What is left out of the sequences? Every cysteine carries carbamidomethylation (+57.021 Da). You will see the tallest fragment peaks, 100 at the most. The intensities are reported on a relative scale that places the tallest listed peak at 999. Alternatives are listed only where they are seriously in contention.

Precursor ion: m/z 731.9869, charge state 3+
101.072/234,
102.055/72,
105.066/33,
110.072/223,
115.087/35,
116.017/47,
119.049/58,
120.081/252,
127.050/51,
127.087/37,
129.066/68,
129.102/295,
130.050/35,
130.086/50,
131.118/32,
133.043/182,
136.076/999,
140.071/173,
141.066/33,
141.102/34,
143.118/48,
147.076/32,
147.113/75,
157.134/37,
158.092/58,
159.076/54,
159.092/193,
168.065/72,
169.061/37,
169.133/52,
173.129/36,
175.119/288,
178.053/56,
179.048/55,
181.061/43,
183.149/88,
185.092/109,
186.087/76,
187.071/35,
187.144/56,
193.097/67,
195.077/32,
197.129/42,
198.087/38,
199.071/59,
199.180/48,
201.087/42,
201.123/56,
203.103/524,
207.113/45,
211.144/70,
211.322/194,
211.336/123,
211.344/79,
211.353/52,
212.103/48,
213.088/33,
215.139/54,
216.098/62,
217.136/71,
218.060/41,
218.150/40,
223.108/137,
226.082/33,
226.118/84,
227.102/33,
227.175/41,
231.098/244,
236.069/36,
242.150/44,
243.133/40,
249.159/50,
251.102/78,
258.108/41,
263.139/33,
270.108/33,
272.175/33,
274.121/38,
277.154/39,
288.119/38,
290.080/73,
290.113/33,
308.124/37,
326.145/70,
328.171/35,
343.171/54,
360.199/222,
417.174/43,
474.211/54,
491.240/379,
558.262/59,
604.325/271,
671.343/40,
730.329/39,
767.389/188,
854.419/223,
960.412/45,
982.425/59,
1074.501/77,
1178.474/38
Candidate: TEGNRLCECGYSYIMGQR (confidence 99%)
Modified residues: only the fixed ones | Elemental formula: C89H140N28O31S3 | Theoretical neutral mass: 2192.9401 Da | Precursor mass error: -0.6 ppm | Precursor neutral mass: 2192.939 Da | Residues the ladder does not order: T1-E2, N4-R5, C7-E8, G10-Y11, G16-Q17
Peak labels:
- 101.072: Imm-Q
- 102.055: Imm-E
- 133.043: Imm-C(cam)
- 136.076: Imm-Y
- 158.092: y1-NH3
- 159.076: int EG-CO
- 169.061: int EG-H2O
- 175.119: y1
- 186.087: int GQ
- 187.071: int EG
- 203.103: a2
- 213.088: b2-H2O
- 218.060: int CG
- 223.108: int YS-CO
- 231.098: b2
- 249.159: int YI-CO
- 251.102: int YS
- 270.108: b3-H2O
- 274.121: int LC
- 277.154: int YI
- 288.119: b3
- 290.080: int CE
- 290.113: int GYS-H2O
- 308.124: int GYS
- 328.171: int GNR
- 343.171: y3-NH3
- 360.199: y3
- 474.211: y4-NH3
- 491.240: y4
- 558.262: b5
- 604.325: y5
- 671.343: b6
- 767.389: y6
- 854.419: y7
- 960.412: b8
- 982.425: y16++
- 1074.501: y9

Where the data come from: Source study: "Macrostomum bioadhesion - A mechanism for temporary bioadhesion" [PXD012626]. Material from Macrostomum lignano was analysed. The sample: strain: DV1. Cleaved with trypsin. Mass spectrometer Q Exactive, fragmentation HCD.